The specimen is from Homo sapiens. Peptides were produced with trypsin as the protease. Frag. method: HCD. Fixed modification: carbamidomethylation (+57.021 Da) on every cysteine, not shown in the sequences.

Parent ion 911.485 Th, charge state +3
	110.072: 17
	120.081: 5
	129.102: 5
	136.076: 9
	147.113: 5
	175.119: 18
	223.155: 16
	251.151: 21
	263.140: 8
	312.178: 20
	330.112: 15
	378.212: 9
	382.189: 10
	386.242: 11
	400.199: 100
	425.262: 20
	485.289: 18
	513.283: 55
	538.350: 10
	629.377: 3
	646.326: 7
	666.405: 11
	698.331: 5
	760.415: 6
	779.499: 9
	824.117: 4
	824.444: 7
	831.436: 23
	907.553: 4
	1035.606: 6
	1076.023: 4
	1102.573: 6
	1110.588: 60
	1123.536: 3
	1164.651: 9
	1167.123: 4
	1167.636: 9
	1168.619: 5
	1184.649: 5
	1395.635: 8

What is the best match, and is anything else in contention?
{"YVHIPDDVNITSTIEQQLQIIHR": "99%"}

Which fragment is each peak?
b3 = 400.20, y19(2+) = 1110.59, b4 = 513.28, int(HI) = 251.15, y3 = 425.26, y2 = 312.18, a4 = 485.29, y1 = 175.12, immonium H = 110.07, int(HI-28) = 223.16, y5 = 666.41, b3-18 = 382.19, y4 = 538.35, y9 = 1164.65, immonium Y = 136.08, b2 = 263.14, y8 = 1035.61, y7 = 907.55, y20(2+) = 1167.12

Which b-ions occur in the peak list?
b2, b3 and b4.

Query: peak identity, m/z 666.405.
That's y5 at m/z 666.405, in other words the last 5 residues (QIIHR), charge 1+.

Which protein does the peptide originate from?
U7 snRNA-associated Sm-like protein LSm10 (LSM10, Q969L4), residues 81 to 103.